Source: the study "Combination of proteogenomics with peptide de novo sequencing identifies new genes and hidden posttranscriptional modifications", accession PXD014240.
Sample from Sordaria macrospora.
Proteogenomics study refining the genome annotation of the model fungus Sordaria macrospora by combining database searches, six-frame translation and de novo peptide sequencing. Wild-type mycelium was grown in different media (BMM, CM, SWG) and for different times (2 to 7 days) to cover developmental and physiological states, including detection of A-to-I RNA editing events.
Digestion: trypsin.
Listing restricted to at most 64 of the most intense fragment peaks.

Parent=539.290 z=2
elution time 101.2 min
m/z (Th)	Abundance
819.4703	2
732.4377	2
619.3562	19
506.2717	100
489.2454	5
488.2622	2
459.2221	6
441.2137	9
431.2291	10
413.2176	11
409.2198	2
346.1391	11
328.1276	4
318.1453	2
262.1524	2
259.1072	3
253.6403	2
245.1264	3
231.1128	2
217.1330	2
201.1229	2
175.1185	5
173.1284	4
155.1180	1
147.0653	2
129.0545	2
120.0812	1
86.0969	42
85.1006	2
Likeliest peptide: [Gln->pyro-Glu]-QFSLLPFSR
Posterior probability: 0.99
Other candidates: -
PTMs: cyclisation to pyroglutamate on the N-terminus
Molecular formula: C52H76N12O13
Monoisotopic mass: 1076.5655 Da
Explained intensity: 92%
Cleavages seen: 7 of 8
From protein: Phosphopantothenate-cysteine ligase (SMACR_05243, A0A8S8ZTD0)
Taxon: Sordaria macrospora
Neutral mass: 1076.565 Da
Order not shown by the fragments: Q1-F2
Fragment annotation:
| m/z | ion |
|---|---|
| 175.1185 | y1+ |
| 262.1524 | y2+ |
| 409.2198 | y3+ |
| 506.2717 | y4+ |
| 253.6403 | y4++ |
| 619.3562 | y5+ |
| 732.4377 | y6+ |
| 819.4703 | y7+ |
| 259.1072 | b2+ |
| 346.1391 | b3+ |
| 459.2221 | b4+ |
| 245.1264 | y2-NH3+ |
| 488.2622 | y4-H2O+ |
| 489.2454 | y4-NH3+ |
| 328.1276 | b3-H2O+ |
| 441.2137 | b4-H2O+ |
| 231.1128 | a2+ |
| 318.1453 | a3+ |
| 431.2291 | a4+ |
| 173.1284 | internal SL-CO |
| 201.1229 | internal SL |
| 86.0969 | imm L/I |
| 120.0812 | imm F |